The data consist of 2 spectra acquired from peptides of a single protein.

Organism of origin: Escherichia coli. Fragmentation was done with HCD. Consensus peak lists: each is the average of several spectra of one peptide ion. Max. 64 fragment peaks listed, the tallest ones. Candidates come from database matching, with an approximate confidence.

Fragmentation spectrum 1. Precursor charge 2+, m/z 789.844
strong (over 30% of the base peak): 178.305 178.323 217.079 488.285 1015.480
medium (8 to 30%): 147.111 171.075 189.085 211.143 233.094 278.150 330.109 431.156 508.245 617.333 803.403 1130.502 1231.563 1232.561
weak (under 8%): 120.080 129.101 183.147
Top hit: TDMTDPDWEPIMK
Posterior probability: 0.99
Assigned peaks: 129.101 y1-H2O; 147.111 y1; 183.147 int PI-CO; 189.085 a2; 211.143 int PI; 217.079 b2; 233.094 int MT; 278.150 y2; 330.109 b3-H2O; 431.156 b4-H2O; 488.285 y4; 508.245 y8²⁺; 803.403 y6; 1015.480 y8; 1130.502 y9; 1231.563 y10; 1232.561 y10 M+1

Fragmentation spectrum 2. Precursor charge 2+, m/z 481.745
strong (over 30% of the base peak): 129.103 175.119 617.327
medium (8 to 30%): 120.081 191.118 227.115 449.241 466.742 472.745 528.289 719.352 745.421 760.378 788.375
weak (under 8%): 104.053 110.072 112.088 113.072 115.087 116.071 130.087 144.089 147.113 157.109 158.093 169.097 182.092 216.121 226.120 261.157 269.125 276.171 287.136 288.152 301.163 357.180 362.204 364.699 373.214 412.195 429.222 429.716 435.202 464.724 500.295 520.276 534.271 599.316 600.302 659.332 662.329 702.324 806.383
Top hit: SRGQVMER
Posterior probability: 0.99
Assigned peaks: 104.053 immonium M; 112.088 immonium R-NH3; 157.109 y1-H2O; 158.093 y1-NH3; 175.119 y1; 227.115 b2-NH3; 287.136 y2-NH3; 301.163 b3; 412.195 b4-NH3; 429.222 b4; 429.716 y7-NH3²⁺; 435.202 y3; 472.745 parent-H2O²⁺; 500.295 a5; 528.289 b5; 534.271 y4; 659.332 b6; 662.329 y5; 702.324 y6-NH3; 719.352 y6; 760.378 a7; 788.375 b7

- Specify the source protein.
  Phosphoenolpyruvate synthase (ppsA, P23538).

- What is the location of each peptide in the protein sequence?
  SRGQVMER (342-349), TDMTDPDWEPIMK (394-406).

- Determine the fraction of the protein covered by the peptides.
  The peptides cover 21 of the 792 residues, i.e. 3%.